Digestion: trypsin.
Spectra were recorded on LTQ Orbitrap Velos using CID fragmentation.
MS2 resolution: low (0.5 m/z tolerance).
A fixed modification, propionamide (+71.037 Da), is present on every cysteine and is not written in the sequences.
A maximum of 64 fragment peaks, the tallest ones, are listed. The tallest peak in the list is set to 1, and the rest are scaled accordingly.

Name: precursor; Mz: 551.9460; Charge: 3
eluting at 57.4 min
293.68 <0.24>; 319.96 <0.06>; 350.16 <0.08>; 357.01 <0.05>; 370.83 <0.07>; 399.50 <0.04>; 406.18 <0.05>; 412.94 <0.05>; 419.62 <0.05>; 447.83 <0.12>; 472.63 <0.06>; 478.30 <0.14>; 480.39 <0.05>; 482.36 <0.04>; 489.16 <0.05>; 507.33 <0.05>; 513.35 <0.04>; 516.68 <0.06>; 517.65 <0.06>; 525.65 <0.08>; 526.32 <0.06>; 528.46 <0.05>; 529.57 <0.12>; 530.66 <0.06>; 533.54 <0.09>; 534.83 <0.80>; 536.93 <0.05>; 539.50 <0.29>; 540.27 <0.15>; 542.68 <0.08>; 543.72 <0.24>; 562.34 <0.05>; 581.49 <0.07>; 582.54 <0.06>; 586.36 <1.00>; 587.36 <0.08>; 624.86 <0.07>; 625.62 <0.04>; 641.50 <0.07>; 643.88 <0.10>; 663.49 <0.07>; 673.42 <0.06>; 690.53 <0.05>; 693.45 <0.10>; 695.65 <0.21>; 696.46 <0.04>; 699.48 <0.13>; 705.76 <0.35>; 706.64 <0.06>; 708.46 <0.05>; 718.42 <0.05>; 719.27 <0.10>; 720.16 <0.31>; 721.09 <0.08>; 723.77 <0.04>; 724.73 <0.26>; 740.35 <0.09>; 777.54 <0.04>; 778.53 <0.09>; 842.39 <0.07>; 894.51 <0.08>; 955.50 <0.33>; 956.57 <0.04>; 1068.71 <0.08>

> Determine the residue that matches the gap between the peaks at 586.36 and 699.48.
The separation is 113.12, consistent with leucine or isoleucine (L/I) at residue mass 113.08.

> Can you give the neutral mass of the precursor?
It is 1652.816 Da, since (m/z − 1.00728) × 3 gives that value.

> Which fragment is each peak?
mz,ion
586.36,y5
293.68,y5(2+)
699.48,y6
480.39,y8(2+)
406.18,b4
507.33,b5
842.39,b8
955.50,b9
478.30,b9(2+)
1068.71,b10
534.83,b10(2+)
740.35,b14(2+)
587.36,y5 M+1
956.57,b9 M+1

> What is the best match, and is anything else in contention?
1. SGNFTSTFLLPQDAR (99%)

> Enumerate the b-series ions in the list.
b4, b5, b8, b9, b10 and b14.